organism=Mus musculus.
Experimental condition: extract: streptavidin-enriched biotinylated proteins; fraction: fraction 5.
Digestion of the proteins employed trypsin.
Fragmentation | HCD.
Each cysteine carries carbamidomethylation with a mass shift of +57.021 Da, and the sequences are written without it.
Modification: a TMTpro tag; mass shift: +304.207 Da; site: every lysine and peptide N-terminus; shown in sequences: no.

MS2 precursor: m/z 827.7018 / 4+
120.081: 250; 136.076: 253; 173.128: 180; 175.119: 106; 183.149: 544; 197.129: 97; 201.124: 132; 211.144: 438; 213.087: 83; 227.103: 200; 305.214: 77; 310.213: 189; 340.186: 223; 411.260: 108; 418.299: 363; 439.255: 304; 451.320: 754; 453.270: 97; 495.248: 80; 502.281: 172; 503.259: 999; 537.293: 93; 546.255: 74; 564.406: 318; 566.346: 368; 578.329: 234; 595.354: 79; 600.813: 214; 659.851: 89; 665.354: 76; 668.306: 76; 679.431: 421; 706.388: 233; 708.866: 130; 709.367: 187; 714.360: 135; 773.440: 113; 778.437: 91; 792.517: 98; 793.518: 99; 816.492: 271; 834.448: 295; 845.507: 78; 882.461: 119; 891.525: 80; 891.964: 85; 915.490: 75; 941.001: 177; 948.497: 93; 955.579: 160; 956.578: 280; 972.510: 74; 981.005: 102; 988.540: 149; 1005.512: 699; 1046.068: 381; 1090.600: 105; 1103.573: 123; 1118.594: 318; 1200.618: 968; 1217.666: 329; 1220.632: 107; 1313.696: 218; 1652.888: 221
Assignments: 183.15 internal PI-CO, 197.13 internal VP, 211.14 internal PI, 213.09 internal PD, 227.10 internal EP, 305.21 whole tag, 310.21 internal IVP, 340.19 internal PEI, 418.30 b1, 439.26 internal PIVE, 451.32 y1, 453.27 internal PEIL, 564.41 y2, 578.33 b2, 600.81 y8²⁺, 665.35 internal PIVEPE, 679.43 y3, 706.39 b3, 816.49 y4, 834.45 b4, 882.46 y13-H2O²⁺, 941.00 y14²⁺, 948.50 b5, 988.54 y6, 1005.51 b6, 1046.07 y16²⁺, 1090.60 a7, 1103.57 y7, 1118.59 b7, 1200.62 y8, 1217.67 b8, 1313.70 y9, 1652.89 y12
Best candidate: ICQQNGIVPIVEPEILPDGDHDLK, probability 0.99
Mods: only the fixed ones; Theoretical neutral mass: 3306.7779 Da; Intensity explained: 65%; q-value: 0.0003; Termini: one end was not made by the enzyme; Residues whose order the peaks leave open: P9-I10, V11-E12, P13-I15, G19-D20